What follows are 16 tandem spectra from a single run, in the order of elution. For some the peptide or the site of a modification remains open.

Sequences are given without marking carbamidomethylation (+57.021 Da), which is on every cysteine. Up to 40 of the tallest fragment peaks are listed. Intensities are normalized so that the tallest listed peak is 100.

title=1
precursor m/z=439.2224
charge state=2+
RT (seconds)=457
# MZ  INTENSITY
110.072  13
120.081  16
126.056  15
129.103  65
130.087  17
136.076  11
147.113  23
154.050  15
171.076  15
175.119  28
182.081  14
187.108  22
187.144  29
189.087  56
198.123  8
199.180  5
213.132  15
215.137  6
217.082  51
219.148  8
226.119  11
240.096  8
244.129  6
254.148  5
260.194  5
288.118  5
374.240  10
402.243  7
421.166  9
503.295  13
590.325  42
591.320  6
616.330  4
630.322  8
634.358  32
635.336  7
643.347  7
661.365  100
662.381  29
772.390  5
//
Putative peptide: SEASTNIR
Certainty: 85%
Bonds covered: 5 of 7
Peaks accounted for: 175.119 [y1], 189.087 [a2], 217.082 [b2], 288.118 [b3], 402.243 [y3], 503.295 [y4], 590.325 [y5], 643.347 [y6-H2O], 661.365 [y6], 772.390 [y7-H2O]

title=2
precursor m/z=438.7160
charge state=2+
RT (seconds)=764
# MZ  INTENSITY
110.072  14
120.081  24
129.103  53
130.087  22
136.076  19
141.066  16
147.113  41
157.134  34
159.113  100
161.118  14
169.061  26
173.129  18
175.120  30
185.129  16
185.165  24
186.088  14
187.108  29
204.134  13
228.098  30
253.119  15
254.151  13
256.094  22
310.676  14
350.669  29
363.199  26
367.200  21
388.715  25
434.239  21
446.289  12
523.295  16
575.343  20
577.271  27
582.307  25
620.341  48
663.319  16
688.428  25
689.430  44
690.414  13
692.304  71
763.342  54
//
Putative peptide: LADCIER
Certainty: 70%
Peaks accounted for: 157.134 [a2], 175.120 [y1], 185.129 [b2], 692.304 [y5], 763.342 [y6]

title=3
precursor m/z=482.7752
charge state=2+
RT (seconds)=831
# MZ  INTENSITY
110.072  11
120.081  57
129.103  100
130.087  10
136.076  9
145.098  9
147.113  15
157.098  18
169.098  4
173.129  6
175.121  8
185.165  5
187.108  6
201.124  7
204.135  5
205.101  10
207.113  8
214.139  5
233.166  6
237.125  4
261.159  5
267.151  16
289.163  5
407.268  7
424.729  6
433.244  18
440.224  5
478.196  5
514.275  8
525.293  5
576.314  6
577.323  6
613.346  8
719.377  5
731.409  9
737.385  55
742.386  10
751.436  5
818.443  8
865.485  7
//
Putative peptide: VKGSADFLK
Certainty: 70%
Peaks accounted for: 120.081 [immonium F], 129.103 [y1-H2O], 130.087 [y1-NH3], 147.113 [y1], 407.268 [y3], 424.729 [y8-NH3++], 433.244 [y8++], 719.377 [y7-H2O], 737.385 [y7], 818.443 [b8], 865.485 [y8]

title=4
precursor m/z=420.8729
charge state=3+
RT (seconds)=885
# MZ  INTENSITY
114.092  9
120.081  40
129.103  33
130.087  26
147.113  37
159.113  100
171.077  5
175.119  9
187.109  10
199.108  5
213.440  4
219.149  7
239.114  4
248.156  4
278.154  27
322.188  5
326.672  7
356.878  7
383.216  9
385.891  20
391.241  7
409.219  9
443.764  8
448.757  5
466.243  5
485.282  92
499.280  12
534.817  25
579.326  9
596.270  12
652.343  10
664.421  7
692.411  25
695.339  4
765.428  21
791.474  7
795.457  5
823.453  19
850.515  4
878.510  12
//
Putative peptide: unknown

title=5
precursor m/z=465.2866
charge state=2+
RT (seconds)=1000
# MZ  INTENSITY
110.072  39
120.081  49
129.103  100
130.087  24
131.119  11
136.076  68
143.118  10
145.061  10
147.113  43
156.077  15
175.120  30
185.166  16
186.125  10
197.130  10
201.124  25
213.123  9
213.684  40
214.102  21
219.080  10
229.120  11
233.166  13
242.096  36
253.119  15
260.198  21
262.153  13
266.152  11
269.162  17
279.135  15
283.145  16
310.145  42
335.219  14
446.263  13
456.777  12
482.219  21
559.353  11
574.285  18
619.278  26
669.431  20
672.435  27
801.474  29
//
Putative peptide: KEILGELK
Certainty: 95%
Bonds covered: 5 of 7
Peaks accounted for: 129.103 [y1-H2O], 130.087 [y1-NH3], 147.113 [y1], 260.198 [y2], 446.263 [y4], 456.777 [p-NH3++], 672.435 [y6], 801.474 [y7]

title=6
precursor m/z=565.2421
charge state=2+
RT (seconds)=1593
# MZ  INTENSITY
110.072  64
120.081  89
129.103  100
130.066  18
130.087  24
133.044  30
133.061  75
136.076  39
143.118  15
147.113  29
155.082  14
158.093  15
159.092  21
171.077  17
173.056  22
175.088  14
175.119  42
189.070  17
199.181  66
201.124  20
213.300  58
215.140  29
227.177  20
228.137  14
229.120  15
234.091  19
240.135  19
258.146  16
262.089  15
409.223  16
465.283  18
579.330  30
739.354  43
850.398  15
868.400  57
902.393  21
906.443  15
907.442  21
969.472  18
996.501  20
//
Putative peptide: CTECGLSFR
Certainty: 85%
Bonds covered: 5 of 8
Peaks accounted for: 120.081 [immonium F], 133.044 [a1], 158.093 [y1-NH3], 175.119 [y1], 234.091 [a2], 240.135 [int(GLS-H2O)], 258.146 [int(GLS)], 262.089 [b2], 409.223 [y3], 579.330 [y5], 739.354 [y6], 850.398 [y7-H2O], 868.400 [y7]

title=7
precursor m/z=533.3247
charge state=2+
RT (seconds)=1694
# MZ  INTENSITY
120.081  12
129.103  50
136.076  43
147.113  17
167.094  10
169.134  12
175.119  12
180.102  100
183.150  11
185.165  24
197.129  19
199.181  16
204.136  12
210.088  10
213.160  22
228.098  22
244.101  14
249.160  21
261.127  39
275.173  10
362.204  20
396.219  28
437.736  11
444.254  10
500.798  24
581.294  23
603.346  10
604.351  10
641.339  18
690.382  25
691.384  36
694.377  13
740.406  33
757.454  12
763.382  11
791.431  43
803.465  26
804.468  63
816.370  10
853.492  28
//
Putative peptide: VLIVELHSR
Certainty: 75%
Peaks accounted for: 175.119 [y1], 185.165 [a2], 213.160 [b2], 641.339 [y5], 740.406 [y6], 853.492 [y7]
Probable second peptide in the scan: LM(ox)LSAAVSAGK (2+), giving 147.113 [y1], 204.136 [y2], 261.127 [b2], 275.173 [y3], 362.204 [y4], 603.346 [y7], 690.382 [y8], 803.465 [y9]

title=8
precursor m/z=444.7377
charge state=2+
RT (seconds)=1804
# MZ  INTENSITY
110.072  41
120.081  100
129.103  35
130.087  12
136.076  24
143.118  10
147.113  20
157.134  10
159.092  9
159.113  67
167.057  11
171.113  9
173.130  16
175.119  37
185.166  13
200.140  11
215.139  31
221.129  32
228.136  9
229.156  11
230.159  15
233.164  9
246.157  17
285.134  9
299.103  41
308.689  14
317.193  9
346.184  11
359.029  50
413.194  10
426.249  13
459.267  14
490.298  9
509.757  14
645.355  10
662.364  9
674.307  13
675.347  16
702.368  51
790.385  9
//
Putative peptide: SVGWLGNR
Certainty: 90%
Bonds covered: 4 of 7
Peaks accounted for: 159.092 [immonium W], 159.113 [a2], 175.119 [y1], 346.184 [y3], 459.267 [y4], 702.368 [y6]

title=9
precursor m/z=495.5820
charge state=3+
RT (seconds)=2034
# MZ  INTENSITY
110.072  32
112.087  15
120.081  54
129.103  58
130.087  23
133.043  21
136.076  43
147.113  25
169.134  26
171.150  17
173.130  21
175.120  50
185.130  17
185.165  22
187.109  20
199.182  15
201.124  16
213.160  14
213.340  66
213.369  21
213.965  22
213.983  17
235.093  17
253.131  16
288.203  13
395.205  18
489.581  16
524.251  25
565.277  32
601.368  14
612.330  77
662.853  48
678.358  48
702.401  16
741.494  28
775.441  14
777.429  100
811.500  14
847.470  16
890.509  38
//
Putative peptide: CTGYRPILEGYR
Certainty: 90%
Bonds covered: 6 of 11
Peaks accounted for: 112.087 [immonium R-NH3], 133.043 [a1], 136.076 [immonium Y], 175.120 [y1], 395.205 [y3], 489.581 [p-H2O+++], 524.251 [y4], 565.277 [b10-H2O++], 612.330 [y10++], 662.853 [y11++], 847.470 [y7]

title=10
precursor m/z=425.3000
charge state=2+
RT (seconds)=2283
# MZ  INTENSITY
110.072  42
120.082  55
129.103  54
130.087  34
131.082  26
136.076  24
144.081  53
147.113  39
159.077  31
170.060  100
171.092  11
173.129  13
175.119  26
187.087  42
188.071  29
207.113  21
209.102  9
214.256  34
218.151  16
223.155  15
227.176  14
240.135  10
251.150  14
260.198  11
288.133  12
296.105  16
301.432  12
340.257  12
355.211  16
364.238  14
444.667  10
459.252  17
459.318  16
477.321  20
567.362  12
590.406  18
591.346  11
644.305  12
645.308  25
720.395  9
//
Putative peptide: HLILLIK
Certainty: 75%
Peaks accounted for: 110.072 [immonium H], 129.103 [y1-H2O], 130.087 [y1-NH3], 147.113 [y1], 223.155 [a2], 251.150 [b2], 260.198 [y2], 364.238 [b3], 477.321 [b4], 590.406 [b5]

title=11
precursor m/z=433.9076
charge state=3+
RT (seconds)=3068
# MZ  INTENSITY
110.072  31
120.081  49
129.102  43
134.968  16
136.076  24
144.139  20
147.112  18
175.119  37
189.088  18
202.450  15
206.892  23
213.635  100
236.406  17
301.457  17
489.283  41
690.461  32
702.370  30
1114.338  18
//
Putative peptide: unassigned

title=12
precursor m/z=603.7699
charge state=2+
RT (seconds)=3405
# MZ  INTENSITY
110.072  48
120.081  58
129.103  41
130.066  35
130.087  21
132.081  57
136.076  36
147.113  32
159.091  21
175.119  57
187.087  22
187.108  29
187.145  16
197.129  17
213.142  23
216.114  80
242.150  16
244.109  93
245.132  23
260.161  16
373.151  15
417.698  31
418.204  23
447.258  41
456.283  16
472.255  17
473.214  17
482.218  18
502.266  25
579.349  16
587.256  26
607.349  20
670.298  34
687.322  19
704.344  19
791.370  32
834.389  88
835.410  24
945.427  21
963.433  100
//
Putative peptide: no peptide assigned

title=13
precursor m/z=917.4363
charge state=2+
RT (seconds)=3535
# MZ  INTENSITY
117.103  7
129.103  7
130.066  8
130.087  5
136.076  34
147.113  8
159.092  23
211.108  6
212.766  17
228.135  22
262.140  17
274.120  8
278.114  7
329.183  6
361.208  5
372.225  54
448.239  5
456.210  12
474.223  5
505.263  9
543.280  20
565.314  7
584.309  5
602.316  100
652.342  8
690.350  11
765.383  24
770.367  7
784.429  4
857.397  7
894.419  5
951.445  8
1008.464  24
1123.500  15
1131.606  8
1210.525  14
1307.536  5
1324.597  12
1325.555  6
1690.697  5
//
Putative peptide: GDEDSAQSFLNQAVPGAK
Certainty: 60%
Peaks accounted for: 129.103 [y1-H2O], 130.087 [y1-NH3], 147.113 [y1], 372.225 [y4], 784.429 [y8], 1131.606 [y11]
Probable second peptide in the scan: VQTSSDGLSWSDYNSDGGEYPGSVDK (3+), giving 228.135 [b2], 262.140 [y2], 329.183 [b3], 361.208 [y3], 448.239 [y4], 505.263 [y5], 602.316 [y6], 765.383 [y7], 894.419 [y8], 951.445 [y9], 1008.464 [y10], 1210.525 [y12]

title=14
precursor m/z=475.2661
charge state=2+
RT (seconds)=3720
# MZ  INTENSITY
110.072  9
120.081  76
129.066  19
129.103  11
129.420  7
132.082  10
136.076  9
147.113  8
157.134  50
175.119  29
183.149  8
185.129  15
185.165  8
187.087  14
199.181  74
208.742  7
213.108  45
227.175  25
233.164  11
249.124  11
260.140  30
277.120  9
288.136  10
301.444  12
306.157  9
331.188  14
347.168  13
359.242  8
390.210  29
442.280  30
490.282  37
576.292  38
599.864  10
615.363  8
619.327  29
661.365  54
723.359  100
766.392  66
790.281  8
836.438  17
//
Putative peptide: LLFWSQR
Certainty: 90%
Bonds covered: 5 of 6
Peaks accounted for: 120.081 [immonium F], 175.119 [y1], 199.181 [a2], 227.175 [b2], 390.210 [y3], 576.292 [y4], 723.359 [y5], 836.438 [y6]

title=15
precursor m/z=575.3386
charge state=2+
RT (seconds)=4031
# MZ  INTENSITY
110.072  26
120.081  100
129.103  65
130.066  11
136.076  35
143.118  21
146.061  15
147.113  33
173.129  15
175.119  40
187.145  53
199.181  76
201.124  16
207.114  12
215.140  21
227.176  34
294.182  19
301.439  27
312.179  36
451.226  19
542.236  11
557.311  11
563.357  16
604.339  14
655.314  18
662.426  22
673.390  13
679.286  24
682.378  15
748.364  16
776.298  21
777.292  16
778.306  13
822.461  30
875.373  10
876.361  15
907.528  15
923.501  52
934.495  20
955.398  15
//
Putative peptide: ILTCVGLVFK
Certainty: 95%
Bonds covered: 6 of 9
Peaks accounted for: 120.081 [immonium F], 129.103 [y1-H2O], 147.113 [y1], 199.181 [a2], 227.176 [b2], 294.182 [y2], 563.357 [y5], 662.426 [y6], 822.461 [y7], 923.501 [y8]

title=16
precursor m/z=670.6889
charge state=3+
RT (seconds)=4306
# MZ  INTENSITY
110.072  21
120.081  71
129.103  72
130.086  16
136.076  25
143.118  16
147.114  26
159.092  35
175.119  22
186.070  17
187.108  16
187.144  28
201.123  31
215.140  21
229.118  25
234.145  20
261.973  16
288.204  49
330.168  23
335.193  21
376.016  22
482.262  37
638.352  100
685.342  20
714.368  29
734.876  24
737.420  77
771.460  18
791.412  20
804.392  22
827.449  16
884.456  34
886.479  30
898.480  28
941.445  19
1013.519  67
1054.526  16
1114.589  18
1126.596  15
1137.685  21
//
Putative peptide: LKDEIDLADLM(ox)VGVFTSK
Certainty: 99%
Bonds covered: 10 of 17
Peaks accounted for: 120.081 [immonium F], 129.103 [y1-H2O], 130.086 [y1-NH3], 147.114 [y1], 201.123 [int(ID-CO)], 229.118 [int(ID)], 234.145 [y2], 335.193 [y3], 482.262 [y4], 638.352 [y6], 714.368 [b6], 737.420 [y7], 827.449 [b7], 884.456 [y8], 1013.519 [b9], 1126.596 [b10]

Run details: Source species: Danio rerio. Digestion: trypsin. Spectra were acquired by HCD fragmentation; the instrument was Q Exactive HF.